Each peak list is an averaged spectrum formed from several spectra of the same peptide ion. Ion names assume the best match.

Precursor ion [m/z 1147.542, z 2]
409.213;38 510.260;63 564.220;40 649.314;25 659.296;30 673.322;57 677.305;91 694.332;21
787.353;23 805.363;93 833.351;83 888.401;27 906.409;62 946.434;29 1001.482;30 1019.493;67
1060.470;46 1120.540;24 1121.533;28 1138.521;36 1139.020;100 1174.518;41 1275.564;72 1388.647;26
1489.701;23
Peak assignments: 409.213 y3 +YAR, 510.260 y4 +T, 673.322 y5 +Y, 833.351 y6 +C(+57.02), 946.434 y7 +L, 1060.470 y8 +N, 1174.518 y9 +N, 1275.564 y10 +T, 1388.647 y11 +L, 1489.701 y12 +T, 564.220 b5, 677.305 b6 +L, 805.363 b7 +Q, 906.409 b8 +T, 1019.493 b9 +L, 1120.540 b10 +T, 659.296 b6-H2O, 787.353 b7-H2O, 888.401 b8-H2O, 1001.482 b9-H2O, 649.314 a6, 1138.521 parent-H2O²⁺, 1139.020 parent-NH3²⁺, 1121.533 b10 M+1
First choice: FTADELQTLTNNLC(+57.02)YTYAR (99%)
Formula: C100H152N26O34S
Calculated monoisotopic mass: 2293.0685 Da
Matched intensity: 98%

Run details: Sample origin: Zea mays. The fragmentation method was CID.